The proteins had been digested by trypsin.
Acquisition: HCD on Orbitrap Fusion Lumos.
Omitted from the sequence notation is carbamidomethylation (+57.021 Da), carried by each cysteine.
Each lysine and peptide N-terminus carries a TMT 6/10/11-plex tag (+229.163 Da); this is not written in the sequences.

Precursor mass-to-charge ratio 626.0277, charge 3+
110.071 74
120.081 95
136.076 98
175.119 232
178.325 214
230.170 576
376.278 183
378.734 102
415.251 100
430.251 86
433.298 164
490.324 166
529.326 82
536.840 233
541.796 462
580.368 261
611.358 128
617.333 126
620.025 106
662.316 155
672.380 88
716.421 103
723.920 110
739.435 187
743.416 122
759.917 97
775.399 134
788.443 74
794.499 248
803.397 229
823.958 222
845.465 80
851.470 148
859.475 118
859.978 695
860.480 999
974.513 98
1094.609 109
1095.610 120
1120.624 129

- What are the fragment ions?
  y1 +K: 376.28
y2 +G: 433.30
y3 +F: 580.37
y5 +TI: 794.50
y9: 1120.62
y12^2 +VAR: 723.92
y13^2 +Q(+0.98): 788.44
b2 +AQ(+0.98): 430.25
b5^2 +VAR: 378.73
b9^2: 541.80
b5-17: 739.44
precursor-18^3: 620.03
Imm-F: 120.08
whole tag: 230.17

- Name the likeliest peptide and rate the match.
  * AQ(+0.98)VARPGGDTIFGK	0.99

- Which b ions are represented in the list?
  b2, b5 and b9.

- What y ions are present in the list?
  y1, y2, y3, y5, y9, y12 and y13.